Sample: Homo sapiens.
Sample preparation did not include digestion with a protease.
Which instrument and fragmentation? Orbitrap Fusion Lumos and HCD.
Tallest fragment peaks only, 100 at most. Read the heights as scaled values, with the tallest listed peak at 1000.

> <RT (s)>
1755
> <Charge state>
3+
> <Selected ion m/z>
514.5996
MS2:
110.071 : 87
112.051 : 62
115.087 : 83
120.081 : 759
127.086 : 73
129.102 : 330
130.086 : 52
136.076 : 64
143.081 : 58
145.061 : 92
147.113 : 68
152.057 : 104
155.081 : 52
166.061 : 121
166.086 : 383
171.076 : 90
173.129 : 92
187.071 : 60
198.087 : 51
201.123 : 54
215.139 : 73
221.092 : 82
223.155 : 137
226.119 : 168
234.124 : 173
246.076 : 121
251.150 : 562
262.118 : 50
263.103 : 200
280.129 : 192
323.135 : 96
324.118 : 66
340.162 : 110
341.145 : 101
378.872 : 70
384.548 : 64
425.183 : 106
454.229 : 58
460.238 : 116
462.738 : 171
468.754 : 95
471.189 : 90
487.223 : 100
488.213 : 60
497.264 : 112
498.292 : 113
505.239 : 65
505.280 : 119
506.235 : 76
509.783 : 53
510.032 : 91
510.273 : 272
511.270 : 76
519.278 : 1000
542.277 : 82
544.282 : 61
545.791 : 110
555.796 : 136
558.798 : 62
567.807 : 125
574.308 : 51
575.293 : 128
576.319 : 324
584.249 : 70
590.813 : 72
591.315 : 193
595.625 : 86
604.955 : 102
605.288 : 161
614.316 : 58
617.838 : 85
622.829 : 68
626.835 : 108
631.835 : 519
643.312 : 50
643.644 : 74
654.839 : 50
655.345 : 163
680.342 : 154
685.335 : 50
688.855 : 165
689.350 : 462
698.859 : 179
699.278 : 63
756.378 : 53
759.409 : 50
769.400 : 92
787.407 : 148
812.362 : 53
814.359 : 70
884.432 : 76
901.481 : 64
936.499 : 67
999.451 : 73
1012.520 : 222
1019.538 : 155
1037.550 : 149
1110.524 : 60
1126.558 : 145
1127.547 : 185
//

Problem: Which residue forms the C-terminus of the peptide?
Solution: Phenylalanine, symbol F.

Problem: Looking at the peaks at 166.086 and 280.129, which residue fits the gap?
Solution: The distance between the peaks is 114.043, which fits the residue mass of asparagine (N), 114.043.

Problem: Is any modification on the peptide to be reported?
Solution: No, nothing to report.

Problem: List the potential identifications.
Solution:
#1 LHKDNRTATPQNF: 0.99

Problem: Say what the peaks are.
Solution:
mz,ion
519.278,b9 2+
120.081,F immonium
251.150,b2
631.835,b11 2+
166.086,y1
510.273,b9-H2O 2+
263.103,y2-NH3
280.129,y2
226.119,int. PQ
688.855,b12 2+
1019.538,b9-H2O
680.342,b12-NH3 2+
1037.550,b9
223.155,a2
567.807,b10 2+
460.238,b8-NH3 2+
340.162,int. PQN
487.223,int. DNRT
468.754,b8 2+
110.071,H immonium
622.829,b11-H2O 2+
936.499,b8
505.239,y4
558.798,b10-H2O 2+
488.213,y4-NH3
262.118,y2-H2O